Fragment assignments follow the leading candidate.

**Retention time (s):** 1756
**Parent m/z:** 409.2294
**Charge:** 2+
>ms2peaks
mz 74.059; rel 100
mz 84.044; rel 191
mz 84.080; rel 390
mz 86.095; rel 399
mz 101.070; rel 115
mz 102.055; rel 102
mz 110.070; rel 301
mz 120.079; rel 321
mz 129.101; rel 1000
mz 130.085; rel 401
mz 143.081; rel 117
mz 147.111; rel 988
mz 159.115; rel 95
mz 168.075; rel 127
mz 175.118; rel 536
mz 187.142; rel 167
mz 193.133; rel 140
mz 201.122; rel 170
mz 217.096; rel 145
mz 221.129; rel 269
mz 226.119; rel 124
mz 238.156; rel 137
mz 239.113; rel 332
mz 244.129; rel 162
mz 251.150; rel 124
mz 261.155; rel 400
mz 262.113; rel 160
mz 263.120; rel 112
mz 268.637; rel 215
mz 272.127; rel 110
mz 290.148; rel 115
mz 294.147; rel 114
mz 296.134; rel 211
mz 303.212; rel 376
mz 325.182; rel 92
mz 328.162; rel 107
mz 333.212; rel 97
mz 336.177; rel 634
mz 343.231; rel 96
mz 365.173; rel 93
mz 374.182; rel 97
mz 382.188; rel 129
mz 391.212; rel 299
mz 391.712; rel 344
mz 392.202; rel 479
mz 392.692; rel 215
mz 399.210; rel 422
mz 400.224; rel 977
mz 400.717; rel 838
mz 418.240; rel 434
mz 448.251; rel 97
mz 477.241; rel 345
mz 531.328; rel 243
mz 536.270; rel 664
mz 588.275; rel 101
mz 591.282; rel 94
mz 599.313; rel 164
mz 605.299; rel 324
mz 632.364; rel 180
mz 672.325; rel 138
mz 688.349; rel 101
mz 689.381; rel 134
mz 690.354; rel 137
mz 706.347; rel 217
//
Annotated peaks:
  74.059 imm T
  84.044 imm Q-NH3
  84.080 imm K-NH3
  86.095 imm L/I
  101.070 a1
  129.101 y1-H2O
  130.085 y1-NH3
  147.111 y1
  168.075 b2-H2O
  303.212 y2
  336.177 b6(2+)
  400.224 b4
  400.717 precursor-NH3(2+)
  418.240 y3
  531.328 y4
  632.364 y5
  689.381 y6
ID: QGTLDRK (high, 99%)
Modified residues: none; Matched intensity: 44%; Precursor neutral mass: 816.444 Da

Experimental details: Sample details: organism: Saccharomyces cerevisiae. Proteins were proteolysed with trypsin. Spectra were acquired by HCD fragmentation.